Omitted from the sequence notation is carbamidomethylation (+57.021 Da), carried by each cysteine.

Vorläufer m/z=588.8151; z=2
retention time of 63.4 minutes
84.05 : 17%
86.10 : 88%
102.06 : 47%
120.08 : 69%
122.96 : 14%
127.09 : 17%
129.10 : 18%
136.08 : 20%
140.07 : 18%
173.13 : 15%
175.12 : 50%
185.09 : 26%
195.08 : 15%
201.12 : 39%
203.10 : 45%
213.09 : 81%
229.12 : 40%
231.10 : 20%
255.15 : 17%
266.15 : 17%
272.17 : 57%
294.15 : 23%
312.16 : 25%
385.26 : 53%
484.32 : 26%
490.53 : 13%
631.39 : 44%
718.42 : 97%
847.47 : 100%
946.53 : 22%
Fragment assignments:
175.12,y1 +R
272.17,y2 +P
385.26,y3 +L
484.32,y4 +V
631.39,y5 +F
718.42,y6 +S
847.47,y7 +E
946.53,y8 +V
231.10,b2 +ET
255.15,y2-NH3
213.09,b2-H2O
312.16,b3-H2O
102.06,a1
203.10,a2
173.13,internal TV-CO
201.12,internal TV
229.12,internal VE
84.05,E-H2O immonium
86.10,L/I immonium
120.08,F immonium
Sequences that fit:
#1 ETVESFVLPR	very strong
Mods: none
Calculated mass: 1175.6186 Da
Mass error: -2.5 ppm
Share of listed intensity explained: 84%
Bond coverage: 8 of 9
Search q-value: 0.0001
Measured neutral mass: 1175.616 Da
Order taken from the database: E1-T2

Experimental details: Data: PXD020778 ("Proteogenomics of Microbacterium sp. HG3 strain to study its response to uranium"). Organism(s): Microbacterium sp. Experimental condition: strain: HG3. For digestion, trypsin was used. Spectra from Q Exactive HF.